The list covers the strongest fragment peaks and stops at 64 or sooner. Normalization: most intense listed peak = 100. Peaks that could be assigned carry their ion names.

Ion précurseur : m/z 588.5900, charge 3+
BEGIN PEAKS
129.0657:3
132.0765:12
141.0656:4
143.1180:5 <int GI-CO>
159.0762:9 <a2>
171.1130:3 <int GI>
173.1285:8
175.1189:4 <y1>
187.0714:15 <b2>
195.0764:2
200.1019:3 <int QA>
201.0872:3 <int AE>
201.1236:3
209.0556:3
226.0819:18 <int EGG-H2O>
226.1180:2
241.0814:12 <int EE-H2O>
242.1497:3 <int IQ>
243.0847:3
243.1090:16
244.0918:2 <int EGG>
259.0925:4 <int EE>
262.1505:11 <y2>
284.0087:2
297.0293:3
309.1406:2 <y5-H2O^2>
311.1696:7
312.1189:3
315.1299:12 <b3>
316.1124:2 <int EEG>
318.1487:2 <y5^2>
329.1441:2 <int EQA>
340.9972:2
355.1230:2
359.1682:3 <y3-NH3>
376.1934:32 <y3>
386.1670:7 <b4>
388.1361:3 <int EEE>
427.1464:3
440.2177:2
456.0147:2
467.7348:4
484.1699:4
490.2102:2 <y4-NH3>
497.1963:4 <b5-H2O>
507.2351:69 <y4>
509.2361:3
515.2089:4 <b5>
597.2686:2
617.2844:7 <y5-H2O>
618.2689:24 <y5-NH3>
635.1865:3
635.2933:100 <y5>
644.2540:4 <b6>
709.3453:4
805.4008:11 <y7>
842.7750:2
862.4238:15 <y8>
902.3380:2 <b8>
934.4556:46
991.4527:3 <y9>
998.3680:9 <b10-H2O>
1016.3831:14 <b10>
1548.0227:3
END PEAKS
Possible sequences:
- GEQAEEEEGGIQMNSR - 99%
Modifications: none
Chemical formula: C68H110N22O31S
Mass error: +3.0 ppm
Protein: Folliculin (FLCN, Q8NFG4)
Organism: Homo sapiens
Residues the ladder does not order: G1-E2

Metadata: The sample analysed here came from Homo sapiens. Frag. method: HCD.